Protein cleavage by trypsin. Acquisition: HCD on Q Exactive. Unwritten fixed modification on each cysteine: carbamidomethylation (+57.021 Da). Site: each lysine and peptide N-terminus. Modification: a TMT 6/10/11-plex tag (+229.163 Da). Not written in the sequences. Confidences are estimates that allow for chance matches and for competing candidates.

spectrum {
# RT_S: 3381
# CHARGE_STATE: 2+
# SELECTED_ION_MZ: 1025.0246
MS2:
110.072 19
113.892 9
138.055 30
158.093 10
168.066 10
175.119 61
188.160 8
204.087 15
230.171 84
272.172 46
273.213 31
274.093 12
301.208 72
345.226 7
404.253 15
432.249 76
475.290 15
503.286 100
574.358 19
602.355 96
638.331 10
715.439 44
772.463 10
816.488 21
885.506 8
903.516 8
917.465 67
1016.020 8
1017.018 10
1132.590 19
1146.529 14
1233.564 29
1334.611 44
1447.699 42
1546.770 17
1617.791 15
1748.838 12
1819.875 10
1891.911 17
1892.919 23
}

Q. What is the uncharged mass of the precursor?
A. By the relation M = (m/z − 1.00728) × 2, M is 2048.035 Da.

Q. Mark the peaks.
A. 175.119 y1 +R, 345.226 y3 +AV, 917.465 y9, 1146.529 y12 +GGD, 1233.564 y13 +S, 1334.611 y14 +T, 1447.699 y15 +L, 1546.770 y16 +V, 1617.791 y17 +A, 1748.838 y18 +M, 301.208 b1 +A, 432.249 b2 +M, 503.286 b3 +A, 602.355 b4 +V, 715.439 b5 +L, 816.488 b6 +T, 903.516 b7 +S, 1132.590 b10 +GGD, 158.093 y1-17, 885.506 b7-18, 273.213 a1, 404.253 a2, 475.290 a3, 574.358 a4, 1016.020 p-18^2, 230.171 tag ion

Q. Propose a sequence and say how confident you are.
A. AMAVLTSGGDAQGMNAAVR
Posterior probability: 99%

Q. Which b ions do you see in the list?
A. b1, b2, b3, b4, b5, b6, b7 and b10.